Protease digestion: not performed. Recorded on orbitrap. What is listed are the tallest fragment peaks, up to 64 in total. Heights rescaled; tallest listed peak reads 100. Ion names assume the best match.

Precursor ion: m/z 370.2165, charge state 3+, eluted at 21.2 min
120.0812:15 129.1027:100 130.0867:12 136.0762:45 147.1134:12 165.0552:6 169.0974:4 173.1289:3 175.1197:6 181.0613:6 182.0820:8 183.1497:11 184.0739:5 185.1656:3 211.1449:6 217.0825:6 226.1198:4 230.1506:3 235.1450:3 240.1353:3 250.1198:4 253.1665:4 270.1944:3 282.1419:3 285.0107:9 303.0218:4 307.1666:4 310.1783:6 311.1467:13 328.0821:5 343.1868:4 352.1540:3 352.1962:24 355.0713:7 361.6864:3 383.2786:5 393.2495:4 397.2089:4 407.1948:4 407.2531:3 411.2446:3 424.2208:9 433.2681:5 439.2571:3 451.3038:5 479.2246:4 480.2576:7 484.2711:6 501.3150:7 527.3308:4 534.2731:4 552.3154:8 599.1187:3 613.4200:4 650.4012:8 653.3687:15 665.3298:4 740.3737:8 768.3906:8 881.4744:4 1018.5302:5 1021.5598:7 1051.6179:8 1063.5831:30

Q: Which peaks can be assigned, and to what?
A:
- 147.1134: y1
- 310.1783: y2
- 424.2208: y3
- 552.3154: y4
- 653.3687: y5
- 768.3906: y6
- 881.4744: y7
- 129.1027: y1-H2O
- 130.0867: y1-NH3
- 407.1948: y3-NH3
- 211.1449: b2-NH3
- 439.2571: b4-NH3
- 136.0762: imm. Y

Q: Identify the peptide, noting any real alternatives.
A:
* KVLDTKNYK 0.99

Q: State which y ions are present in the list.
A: y1, y2, y3, y4, y5, y6 and y7.

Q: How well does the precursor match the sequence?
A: theoretical_mz=370.2169; error=-1.0 ppm.